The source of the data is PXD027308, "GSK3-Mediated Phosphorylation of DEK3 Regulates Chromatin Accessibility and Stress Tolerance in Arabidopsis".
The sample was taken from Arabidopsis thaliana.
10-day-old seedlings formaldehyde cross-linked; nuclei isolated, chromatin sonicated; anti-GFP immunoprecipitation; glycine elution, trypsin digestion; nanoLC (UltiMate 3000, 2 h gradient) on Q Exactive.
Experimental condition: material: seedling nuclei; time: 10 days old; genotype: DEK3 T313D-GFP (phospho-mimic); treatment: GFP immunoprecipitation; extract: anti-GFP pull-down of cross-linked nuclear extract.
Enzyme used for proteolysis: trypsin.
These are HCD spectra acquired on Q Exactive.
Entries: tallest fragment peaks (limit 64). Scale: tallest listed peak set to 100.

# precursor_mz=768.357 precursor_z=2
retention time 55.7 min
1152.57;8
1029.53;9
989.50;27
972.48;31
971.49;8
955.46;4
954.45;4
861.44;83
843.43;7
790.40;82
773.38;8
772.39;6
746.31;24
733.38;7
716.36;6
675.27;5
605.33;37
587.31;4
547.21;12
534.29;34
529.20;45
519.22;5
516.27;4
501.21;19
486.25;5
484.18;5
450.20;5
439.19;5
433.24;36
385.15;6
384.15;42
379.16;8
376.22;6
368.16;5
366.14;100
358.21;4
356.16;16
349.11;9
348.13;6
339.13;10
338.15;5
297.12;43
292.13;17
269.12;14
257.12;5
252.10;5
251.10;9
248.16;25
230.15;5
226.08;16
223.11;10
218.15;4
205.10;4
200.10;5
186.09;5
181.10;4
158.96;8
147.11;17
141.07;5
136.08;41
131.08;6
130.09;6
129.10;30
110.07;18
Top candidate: (-17.03)-QNASYQAGQATGQTK (almost certain)
Calculated monoisotopic mass: 1534.7012 Da
Explained intensity: 87%
Backbone bonds with an ion: 13 of 14
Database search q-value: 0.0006
Stretches of unproven order: Q1-N2
Fragment assignments: 366.14 [b4-18], 861.44 [y9], 790.40 [y8], 529.20 [b5-18], 297.12 [b3], 384.15 [b4], 136.08 [imm Y], 605.33 [y6], 433.24 [y4], 534.29 [y5], 972.48 [y10-17], 129.10 [y1-18], 989.50 [y10], 248.16 [y2], 746.31 [b7], 292.13 [int. YQ], 147.11 [y1], 226.08 [b2], 356.16 [a4], 269.12 [a3], 547.21 [b5], 223.11 [int. SY-28], 251.10 [int. SY], 1152.57 [y11], 971.49 [y10-18], 773.38 [y8-17], 379.16 [int. SYQ], 733.38 [y7], 843.43 [y9-18], 716.36 [y7-17], 130.09 [y1-17], 772.39 [y8-18], 376.22 [y3], 486.25 [y10-18^2], 186.09 [int. NA], 257.12 [int. QAG], 200.10 [int. QA], 675.27 [b6], 519.22 [a5], 230.15 [y2-18], 450.20 [int. ASYQ], 358.21 [y3-18], 587.31 [y6-18], 516.27 [y5-18]